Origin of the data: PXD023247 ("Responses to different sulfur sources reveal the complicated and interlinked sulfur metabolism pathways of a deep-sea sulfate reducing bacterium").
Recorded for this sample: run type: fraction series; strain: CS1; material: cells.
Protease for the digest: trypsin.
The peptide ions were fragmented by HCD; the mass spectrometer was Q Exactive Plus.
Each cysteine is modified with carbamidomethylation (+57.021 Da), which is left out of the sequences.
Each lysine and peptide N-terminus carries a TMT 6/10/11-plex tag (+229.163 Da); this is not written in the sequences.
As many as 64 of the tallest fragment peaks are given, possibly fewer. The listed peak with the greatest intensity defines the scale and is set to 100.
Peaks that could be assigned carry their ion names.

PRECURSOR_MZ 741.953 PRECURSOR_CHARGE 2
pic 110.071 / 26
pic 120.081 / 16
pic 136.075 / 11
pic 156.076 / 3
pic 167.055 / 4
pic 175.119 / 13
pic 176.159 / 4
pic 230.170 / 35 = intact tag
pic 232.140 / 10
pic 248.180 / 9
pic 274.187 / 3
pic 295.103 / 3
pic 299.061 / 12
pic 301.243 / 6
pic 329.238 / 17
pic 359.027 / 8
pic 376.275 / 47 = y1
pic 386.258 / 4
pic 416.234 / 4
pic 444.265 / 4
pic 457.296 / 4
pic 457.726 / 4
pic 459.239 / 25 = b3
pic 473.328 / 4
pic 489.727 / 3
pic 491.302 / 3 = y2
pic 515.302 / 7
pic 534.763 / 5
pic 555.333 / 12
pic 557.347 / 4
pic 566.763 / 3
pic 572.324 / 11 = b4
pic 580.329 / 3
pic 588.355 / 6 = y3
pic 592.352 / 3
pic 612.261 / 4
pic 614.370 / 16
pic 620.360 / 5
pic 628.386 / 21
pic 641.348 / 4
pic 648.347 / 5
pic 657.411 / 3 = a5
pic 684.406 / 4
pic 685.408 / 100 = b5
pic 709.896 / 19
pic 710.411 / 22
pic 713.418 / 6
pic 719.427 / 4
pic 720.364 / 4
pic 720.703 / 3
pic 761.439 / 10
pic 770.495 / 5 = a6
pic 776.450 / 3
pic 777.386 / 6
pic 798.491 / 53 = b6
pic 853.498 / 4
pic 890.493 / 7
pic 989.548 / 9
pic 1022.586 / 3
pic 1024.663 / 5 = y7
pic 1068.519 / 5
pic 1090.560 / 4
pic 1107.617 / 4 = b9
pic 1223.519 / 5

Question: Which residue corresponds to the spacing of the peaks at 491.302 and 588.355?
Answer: The spacing comes out at 97.053. That corresponds to proline (P), residue mass 97.053.

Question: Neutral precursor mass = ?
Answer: 1481.891 Da, the result of (m/z minus 1.00728) times 2.

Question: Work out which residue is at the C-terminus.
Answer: Lysine, K.

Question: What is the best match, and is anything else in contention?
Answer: GGDLLLPPDK, probability 99%

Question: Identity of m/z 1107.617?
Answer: m/z 1107.617: b9, the first 9 residues (GGDLLLPPD), charge 1+.

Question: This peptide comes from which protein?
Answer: Insulinase family protein (E8L03_07705, A0ABX6NDZ7), residues 528 to 537; the same sequence is also encoded elsewhere (other genes: 1).

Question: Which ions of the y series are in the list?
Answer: y1, y2, y3 and y7.

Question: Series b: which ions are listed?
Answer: b3, b4, b5, b6 and b9.